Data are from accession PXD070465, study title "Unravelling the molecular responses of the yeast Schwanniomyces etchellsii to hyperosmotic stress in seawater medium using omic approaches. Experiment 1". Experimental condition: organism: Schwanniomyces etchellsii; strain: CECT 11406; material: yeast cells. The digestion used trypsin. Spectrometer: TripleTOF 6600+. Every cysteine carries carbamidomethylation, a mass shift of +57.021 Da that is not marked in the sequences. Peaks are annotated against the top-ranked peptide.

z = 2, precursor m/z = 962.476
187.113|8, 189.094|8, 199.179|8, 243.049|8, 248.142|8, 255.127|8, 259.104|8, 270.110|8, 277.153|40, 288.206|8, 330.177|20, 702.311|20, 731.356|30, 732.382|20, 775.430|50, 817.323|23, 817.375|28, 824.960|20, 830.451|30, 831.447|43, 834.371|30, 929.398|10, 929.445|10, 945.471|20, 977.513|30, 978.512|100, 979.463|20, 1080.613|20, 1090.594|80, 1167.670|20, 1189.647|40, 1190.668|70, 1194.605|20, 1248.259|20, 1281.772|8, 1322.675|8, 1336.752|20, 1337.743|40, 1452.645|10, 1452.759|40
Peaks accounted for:
- 288.21: y2
- 731.36: y6
- 830.45: y7
- 977.51: y8
- 1090.59: y9
- 1189.65: y10
- 1336.75: y11
- 259.10: b3
- 834.37: b8
- 817.32: b8-NH3
- 929.45: b9-H2O
Best candidate: GSNVDDFVIFVDDVNLR
Chance of being right: 0.99
Other contenders: nothing close
Formula: C85H130N22O29; Monoisotopic mass: 1922.9374 Da; Explained intensity: 30%; Backbone bonds with an ion: 8 of 16; Stretches of unproven order: G1-N3, V4-D6, D12-N15, L16-R17